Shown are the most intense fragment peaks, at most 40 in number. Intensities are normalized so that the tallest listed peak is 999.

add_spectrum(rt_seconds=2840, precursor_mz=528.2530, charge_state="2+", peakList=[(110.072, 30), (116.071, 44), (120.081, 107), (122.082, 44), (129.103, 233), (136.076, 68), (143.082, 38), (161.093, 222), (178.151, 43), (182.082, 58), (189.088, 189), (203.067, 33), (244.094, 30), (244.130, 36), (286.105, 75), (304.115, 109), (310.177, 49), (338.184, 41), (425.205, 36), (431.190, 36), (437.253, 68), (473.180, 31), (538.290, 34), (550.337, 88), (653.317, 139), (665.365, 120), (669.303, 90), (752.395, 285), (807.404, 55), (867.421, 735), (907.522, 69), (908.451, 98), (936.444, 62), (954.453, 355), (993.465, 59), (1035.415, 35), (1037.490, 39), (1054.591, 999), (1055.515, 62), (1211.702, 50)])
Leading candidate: TSDSDLVRY - 0.99
Modified residues: none
Bonds covered: 8 of 8
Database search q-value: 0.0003
Organism: Homo sapiens
Neutral mass: 1054.491 Da
Order not shown by the fragments: none
Annotation: 182.082 y1; 338.184 y2; 437.253 y3; 550.337 y4; 665.365 y5; 752.395 y6; 867.421 y7; 954.453 y8; 189.088 b2; 304.115 b3; 936.444 y8-H2O; 286.105 b3-H2O; 161.093 a2; 203.067 internal-SD; 136.076 Y immonium

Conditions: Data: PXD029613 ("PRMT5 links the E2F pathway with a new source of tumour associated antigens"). The sample comes from Homo sapiens. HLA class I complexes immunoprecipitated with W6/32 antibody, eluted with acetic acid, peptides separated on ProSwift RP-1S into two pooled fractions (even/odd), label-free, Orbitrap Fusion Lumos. Sample details: strain: HCT116; material: colon cancer cells. Was there a digestion step? No, the peptides were measured without protease treatment. What were the spectra measured on? Orbitrap Fusion Lumos.